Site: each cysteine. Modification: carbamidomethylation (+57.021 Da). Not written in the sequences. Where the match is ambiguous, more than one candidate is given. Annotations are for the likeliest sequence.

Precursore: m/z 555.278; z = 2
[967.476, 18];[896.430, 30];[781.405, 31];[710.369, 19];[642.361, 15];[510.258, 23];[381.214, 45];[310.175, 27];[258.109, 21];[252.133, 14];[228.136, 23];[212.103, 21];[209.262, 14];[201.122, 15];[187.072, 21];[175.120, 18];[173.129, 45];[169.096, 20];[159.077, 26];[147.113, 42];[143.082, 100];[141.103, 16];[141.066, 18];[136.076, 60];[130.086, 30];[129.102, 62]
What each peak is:
| m/z | ion |
|---|---|
| 147.113 | y1+ |
| 310.175 | y2+ |
| 381.214 | y3+ |
| 510.258 | y4+ |
| 710.369 | y6+ |
| 781.405 | y7+ |
| 896.430 | y8+ |
| 967.476 | y9+ |
| 143.082 | b2+ |
| 129.102 | y1-H2O+ |
| 130.086 | y1-NH3+ |
| 141.066 | AS-H2O internal |
| 159.077 | AS internal |
| 173.129 | SL-CO internal |
| 187.072 | AD internal |
| 201.122 | SL internal |
| 258.109 | AAD internal |
| 136.076 | immonium Y |
Candidate peptides:
- AAADASLEAYK [99%]
Modifications: none
Calculated mass: 1108.5401 Da
Share of listed intensity explained: 82%
Backbone bonds with an ion: 8 of 10
Source protein: 14-3-3 domain-containing protein (KXV57_002878, A0A229W6T3)
Residues: 142-152
Order taken from the database: S6-L7

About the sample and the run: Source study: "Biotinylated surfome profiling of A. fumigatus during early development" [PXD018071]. The sample was obtained from Aspergillus fumigatus CEA10. Conditions of this sample: strain: CEA10; extract: SDS buffer extract. Cleaved with trypsin. The mass spectrometer used for acquisition was Q Exactive HF.